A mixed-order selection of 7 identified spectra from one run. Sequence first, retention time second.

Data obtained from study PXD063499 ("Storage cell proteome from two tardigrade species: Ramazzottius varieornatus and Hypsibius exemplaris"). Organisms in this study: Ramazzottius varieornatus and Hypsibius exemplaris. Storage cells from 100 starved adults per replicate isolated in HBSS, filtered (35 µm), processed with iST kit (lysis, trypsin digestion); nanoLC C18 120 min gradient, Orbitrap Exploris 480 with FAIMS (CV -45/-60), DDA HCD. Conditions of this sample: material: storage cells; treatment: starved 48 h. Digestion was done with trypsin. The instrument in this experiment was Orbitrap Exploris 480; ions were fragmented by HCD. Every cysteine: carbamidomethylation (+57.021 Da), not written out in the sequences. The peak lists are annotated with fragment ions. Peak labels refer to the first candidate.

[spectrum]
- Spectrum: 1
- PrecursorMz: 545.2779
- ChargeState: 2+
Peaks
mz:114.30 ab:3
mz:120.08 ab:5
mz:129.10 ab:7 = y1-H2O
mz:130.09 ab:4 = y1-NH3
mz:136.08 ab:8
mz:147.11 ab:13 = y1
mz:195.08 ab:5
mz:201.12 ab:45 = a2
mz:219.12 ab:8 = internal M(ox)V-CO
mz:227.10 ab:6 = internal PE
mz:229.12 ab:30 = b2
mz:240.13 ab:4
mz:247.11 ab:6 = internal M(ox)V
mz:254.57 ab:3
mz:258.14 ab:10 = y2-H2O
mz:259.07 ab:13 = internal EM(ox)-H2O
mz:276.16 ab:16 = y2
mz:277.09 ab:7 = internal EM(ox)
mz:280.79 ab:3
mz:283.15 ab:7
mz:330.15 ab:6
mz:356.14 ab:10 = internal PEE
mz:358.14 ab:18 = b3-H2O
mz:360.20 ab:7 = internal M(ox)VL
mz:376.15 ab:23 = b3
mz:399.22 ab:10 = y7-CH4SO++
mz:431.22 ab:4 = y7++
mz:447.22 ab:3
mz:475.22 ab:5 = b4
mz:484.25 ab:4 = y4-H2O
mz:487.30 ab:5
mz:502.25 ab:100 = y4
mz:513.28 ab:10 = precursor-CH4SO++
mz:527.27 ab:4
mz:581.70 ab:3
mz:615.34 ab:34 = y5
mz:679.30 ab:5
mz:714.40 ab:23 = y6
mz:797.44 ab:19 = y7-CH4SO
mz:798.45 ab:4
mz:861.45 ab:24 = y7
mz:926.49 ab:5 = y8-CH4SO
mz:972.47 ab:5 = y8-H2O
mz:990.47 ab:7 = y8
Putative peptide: VEM(ox)VLPEEK
Posterior probability: 99%
Close rivals: nothing close
tR = 43.5 min

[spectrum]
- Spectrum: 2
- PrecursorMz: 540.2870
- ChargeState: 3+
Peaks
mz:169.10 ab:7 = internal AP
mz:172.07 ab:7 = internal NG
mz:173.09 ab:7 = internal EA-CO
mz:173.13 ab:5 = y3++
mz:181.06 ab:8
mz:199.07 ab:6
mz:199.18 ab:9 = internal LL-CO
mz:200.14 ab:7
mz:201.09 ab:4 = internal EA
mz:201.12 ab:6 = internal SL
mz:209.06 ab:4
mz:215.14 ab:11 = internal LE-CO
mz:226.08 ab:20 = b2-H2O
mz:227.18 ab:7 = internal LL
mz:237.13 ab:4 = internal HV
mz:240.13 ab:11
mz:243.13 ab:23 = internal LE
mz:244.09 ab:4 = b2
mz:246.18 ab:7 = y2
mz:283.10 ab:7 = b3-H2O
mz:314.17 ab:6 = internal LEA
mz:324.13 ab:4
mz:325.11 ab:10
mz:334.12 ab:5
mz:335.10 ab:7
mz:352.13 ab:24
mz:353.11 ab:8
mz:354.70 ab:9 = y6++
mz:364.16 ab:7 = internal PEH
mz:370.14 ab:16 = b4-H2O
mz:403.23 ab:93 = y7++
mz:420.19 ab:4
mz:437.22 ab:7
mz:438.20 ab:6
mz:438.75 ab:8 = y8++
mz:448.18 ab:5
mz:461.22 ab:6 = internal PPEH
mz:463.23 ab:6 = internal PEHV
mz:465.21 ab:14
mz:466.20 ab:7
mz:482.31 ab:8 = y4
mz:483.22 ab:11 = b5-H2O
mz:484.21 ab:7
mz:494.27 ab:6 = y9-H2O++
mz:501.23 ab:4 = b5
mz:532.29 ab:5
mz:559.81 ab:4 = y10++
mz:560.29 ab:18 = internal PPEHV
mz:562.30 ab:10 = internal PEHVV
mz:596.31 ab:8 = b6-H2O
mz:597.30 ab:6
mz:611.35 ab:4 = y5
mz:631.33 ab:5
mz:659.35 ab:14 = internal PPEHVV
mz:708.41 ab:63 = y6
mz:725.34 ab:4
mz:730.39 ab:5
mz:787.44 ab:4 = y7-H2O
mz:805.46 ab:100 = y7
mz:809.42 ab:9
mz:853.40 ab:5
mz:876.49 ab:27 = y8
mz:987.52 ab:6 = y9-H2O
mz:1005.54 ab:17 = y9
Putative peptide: ENGSLLEAPPEHVVK
Posterior probability: 99%
Close rivals: nothing close
tR = 55.1 min

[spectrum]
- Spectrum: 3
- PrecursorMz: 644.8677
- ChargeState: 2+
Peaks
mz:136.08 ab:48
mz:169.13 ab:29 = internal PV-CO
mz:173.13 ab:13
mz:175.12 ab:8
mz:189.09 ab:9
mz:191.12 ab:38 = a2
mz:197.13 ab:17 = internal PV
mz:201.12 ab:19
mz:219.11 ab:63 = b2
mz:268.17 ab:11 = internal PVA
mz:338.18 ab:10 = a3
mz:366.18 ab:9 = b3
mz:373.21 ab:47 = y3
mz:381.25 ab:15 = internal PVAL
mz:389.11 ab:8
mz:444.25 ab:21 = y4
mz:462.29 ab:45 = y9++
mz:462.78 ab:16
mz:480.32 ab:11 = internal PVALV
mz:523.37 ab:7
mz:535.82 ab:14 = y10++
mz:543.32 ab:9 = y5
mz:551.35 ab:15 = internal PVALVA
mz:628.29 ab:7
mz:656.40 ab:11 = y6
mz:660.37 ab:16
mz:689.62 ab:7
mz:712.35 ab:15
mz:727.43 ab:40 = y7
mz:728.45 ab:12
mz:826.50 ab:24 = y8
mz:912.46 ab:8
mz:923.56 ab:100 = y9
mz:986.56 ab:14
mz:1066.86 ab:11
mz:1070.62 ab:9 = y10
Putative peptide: FAFPVALVAPEK
Posterior probability: 99%
Close rivals: nothing close
tR = 102.8 min

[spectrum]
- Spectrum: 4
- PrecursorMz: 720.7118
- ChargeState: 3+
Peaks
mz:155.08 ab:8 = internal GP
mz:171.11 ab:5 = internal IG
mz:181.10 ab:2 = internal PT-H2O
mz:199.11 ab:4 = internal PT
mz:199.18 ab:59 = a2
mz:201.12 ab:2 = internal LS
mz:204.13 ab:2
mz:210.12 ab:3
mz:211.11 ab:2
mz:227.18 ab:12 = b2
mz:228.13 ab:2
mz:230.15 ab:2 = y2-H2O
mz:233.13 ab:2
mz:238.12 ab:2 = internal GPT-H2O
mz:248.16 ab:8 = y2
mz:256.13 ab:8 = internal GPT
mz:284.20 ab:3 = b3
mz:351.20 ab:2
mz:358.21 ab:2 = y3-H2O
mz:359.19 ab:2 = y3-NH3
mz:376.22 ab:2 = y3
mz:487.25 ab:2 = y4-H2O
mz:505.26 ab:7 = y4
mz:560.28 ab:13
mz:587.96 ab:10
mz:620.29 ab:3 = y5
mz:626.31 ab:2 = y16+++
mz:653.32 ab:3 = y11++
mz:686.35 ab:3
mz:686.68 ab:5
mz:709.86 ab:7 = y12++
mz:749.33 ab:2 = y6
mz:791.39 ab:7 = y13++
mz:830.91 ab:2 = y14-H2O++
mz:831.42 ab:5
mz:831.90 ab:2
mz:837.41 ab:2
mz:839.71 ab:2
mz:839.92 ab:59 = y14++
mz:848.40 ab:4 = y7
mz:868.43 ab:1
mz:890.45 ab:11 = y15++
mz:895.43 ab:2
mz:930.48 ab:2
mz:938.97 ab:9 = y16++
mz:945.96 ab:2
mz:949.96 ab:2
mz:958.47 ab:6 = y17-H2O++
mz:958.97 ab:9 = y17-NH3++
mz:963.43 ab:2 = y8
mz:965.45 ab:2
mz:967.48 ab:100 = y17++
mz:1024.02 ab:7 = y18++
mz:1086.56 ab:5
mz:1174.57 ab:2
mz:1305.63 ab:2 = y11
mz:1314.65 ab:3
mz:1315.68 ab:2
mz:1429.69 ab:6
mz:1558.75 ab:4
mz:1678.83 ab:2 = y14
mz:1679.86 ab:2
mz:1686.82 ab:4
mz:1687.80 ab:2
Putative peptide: LIGPTPYLSRVDVEDEQTK
Posterior probability: 99%
Close rivals: nothing close
tR = 76.2 min

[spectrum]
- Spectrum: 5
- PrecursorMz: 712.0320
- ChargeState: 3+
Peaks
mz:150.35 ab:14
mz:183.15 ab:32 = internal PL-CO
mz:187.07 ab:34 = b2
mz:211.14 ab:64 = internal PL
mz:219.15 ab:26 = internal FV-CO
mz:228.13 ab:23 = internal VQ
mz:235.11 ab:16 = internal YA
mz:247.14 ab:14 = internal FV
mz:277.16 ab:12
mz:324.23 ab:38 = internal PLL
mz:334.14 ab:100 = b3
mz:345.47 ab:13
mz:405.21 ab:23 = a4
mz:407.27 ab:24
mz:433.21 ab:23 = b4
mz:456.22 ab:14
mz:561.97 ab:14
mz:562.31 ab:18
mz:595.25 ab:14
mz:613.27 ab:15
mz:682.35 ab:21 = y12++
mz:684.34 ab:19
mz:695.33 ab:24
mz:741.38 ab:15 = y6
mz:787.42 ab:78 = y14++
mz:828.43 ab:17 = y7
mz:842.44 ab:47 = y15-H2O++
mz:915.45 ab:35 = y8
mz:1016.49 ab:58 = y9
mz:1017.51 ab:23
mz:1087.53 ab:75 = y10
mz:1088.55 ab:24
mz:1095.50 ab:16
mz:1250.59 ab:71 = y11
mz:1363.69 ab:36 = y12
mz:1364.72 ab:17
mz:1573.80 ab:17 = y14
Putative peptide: ADFVQPLLYATSSSHLQEK
Posterior probability: 99%
Close rivals: nothing close
tR = 88.5 min

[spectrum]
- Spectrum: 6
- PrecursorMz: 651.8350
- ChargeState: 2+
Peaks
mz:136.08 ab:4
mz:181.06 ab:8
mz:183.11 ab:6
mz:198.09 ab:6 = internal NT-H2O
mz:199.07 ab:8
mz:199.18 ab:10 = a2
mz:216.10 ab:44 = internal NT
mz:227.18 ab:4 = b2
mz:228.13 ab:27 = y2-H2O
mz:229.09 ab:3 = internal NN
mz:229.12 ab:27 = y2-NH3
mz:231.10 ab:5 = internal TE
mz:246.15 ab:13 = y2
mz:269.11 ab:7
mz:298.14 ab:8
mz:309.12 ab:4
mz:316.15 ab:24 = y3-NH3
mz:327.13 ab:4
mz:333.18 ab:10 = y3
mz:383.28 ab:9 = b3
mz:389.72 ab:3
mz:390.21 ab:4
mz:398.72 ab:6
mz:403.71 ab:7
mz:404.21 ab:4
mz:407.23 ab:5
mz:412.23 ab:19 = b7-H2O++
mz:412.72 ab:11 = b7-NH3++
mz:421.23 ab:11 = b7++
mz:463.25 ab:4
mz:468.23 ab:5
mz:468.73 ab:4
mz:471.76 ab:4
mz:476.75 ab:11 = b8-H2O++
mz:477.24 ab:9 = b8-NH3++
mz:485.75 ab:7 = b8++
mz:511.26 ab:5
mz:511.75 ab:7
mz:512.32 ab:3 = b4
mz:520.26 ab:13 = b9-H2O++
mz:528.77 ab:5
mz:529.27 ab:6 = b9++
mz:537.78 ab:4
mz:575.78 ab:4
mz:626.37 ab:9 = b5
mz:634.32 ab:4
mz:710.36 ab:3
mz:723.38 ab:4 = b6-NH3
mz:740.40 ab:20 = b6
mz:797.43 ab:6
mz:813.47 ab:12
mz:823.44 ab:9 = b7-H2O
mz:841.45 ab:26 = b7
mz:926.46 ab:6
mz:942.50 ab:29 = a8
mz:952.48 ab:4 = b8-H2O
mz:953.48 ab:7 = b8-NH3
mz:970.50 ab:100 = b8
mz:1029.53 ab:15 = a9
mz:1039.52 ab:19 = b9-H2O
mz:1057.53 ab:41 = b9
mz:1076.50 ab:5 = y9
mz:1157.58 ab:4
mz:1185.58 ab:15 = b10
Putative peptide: LLRENNTESQV
Posterior probability: 99%
Close rivals: nothing close
tR = 37.1 min

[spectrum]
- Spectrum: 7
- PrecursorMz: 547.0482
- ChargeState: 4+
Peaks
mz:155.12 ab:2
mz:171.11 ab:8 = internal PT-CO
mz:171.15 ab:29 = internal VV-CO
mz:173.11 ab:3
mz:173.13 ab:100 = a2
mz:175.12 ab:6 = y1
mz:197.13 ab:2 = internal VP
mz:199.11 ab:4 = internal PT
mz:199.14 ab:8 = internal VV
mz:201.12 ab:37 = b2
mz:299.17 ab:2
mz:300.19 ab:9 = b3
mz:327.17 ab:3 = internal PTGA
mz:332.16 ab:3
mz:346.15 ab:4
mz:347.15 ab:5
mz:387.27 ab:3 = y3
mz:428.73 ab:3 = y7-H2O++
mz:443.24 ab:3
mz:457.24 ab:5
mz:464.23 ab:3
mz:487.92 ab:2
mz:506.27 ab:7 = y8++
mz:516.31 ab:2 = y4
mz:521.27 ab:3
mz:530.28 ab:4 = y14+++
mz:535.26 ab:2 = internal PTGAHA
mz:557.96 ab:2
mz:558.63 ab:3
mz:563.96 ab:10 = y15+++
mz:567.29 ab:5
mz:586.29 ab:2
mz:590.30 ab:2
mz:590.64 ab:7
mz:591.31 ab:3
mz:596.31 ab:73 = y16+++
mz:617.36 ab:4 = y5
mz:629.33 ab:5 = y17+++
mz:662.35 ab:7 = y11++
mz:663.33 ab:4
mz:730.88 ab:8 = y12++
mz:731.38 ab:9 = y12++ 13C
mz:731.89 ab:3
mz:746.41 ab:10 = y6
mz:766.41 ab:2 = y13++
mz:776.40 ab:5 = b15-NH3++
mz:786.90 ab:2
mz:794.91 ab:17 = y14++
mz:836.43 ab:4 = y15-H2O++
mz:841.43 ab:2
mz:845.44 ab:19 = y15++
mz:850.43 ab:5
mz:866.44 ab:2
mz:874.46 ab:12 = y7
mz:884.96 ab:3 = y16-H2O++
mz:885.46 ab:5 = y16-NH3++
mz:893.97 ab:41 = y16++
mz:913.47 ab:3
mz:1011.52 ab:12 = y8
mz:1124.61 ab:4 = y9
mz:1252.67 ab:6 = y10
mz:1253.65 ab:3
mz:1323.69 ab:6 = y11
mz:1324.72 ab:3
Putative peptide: TVVVPTGAHAQIHQETEVIR
Posterior probability: 99%
Close rivals: nothing close
tR = 51.0 min